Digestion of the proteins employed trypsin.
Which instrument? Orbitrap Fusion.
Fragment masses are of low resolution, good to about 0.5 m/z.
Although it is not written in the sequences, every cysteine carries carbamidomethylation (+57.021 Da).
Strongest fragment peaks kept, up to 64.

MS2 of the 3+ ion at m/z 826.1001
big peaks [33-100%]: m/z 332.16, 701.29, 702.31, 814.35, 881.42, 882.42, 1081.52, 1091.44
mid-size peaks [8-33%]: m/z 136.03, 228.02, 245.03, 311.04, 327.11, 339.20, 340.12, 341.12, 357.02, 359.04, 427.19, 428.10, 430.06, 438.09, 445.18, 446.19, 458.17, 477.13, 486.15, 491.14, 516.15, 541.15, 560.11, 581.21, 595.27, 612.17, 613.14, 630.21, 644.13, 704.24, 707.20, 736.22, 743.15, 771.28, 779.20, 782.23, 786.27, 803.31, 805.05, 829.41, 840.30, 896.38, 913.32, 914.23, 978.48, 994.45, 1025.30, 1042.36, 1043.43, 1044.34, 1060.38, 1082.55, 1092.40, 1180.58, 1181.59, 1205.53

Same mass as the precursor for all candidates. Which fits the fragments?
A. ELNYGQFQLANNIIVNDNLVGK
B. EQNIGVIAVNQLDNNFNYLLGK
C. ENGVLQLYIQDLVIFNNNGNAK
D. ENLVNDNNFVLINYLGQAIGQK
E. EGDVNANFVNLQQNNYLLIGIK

Selected: D, ENLVNDNNFVLINYLGQAIGQK.

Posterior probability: 99%
Fragment ions: 136.03: Imm-Y; 332.16: y3; 357.02: b3; 427.19: y4-H2O; 428.10: y4-NH3 or a4; 438.09: b4-H2O; 445.18: y4; 516.15: y5; 644.13: y6; 701.29: y7; 771.28: a7; 782.23: b7-NH3 or y14^2+; 814.35: y8; 896.38: y16^2+; 913.32: b8; 914.23: b8 iso1; 1042.36: b9-H2O; 1043.43: b9-H2O iso1; 1060.38: b9; 1091.44: y10; 1092.40: y10 iso1